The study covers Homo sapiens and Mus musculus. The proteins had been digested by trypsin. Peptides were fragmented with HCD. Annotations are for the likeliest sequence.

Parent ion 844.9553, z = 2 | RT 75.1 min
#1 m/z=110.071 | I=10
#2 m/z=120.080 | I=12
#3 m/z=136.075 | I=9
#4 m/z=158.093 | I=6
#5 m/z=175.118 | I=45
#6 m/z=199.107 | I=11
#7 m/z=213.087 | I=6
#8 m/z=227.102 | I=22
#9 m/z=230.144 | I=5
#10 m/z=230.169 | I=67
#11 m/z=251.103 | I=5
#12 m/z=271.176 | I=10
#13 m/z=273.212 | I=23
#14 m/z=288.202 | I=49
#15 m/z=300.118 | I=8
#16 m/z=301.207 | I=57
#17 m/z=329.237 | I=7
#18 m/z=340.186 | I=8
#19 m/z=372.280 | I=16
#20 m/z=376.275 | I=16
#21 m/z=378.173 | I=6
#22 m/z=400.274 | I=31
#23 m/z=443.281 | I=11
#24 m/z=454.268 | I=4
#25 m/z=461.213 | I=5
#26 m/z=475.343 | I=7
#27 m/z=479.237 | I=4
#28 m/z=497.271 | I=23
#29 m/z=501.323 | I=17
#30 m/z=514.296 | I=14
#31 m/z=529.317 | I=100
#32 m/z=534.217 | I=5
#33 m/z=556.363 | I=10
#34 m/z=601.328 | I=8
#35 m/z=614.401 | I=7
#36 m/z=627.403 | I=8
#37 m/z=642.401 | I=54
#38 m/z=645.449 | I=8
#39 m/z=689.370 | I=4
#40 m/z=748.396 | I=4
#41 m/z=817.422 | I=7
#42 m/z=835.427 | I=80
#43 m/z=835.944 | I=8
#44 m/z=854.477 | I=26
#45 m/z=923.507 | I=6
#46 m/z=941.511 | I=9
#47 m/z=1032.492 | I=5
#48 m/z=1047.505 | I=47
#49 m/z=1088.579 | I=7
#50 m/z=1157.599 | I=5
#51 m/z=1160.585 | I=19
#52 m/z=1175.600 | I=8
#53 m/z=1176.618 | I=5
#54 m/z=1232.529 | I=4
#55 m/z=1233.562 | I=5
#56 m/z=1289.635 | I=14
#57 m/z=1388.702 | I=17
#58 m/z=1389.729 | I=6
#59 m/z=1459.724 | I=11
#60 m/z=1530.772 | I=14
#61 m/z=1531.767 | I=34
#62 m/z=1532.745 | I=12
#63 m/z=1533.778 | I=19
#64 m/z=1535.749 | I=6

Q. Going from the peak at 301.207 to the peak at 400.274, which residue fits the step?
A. The spacing comes out at 99.067. That corresponds to valine (V), residue mass 99.068.

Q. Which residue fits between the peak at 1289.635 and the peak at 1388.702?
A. Here the gap is 99.067, a match for valine (V) with its residue mass of 99.068.

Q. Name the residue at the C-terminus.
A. Arginine, i.e. R.

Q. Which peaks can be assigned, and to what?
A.
| m/z | ion |
|---|---|
| 120.080 | F immonium |
| 158.093 | y1-NH3 |
| 175.118 | y1 |
| 199.107 | internal-PE-CO |
| 213.087 | internal-PD |
| 227.102 | internal-PE |
| 230.169 | cleaved tag |
| 271.176 | y2-NH3 |
| 273.212 | a1 |
| 288.202 | y2 |
| 300.118 | internal-PDS |
| 301.207 | b1 |
| 340.186 | internal-ELP |
| 372.280 | a2 |
| 400.274 | b2 |
| 497.271 | y4-NH3 |
| 501.323 | a3 |
| 514.296 | y4 |
| 529.317 | b3 |
| 534.217 | internal-PDSFS |
| 601.328 | y5 |
| 614.401 | a4 |
| 642.401 | b4 |
| 748.396 | y6 |
| 817.422 | y7-H2O |
| 835.427 | y7 |
| 835.944 | p-H2O(2+) |
| 854.477 | b6 |
| 923.507 | b7-H2O |
| 941.511 | b7 |
| 1047.505 | y9 |
| 1088.579 | b8 |
| 1157.599 | b9-H2O |
| 1160.585 | y10 |
| 1175.600 | b9 |
| 1289.635 | y11 |
| 1388.702 | y12 |

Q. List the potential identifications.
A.
- (+229.16)-AVELPDSFSPELR (0.99)

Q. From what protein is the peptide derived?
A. Beta-adrenergic receptor kinase 1 (GRK2, P25098, Homo sapiens), residues 410 to 422 (not unique: other genes encoding it, 1).

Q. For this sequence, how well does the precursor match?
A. Since the calculated m/z is 844.9565, the error works out to -1.4 ppm.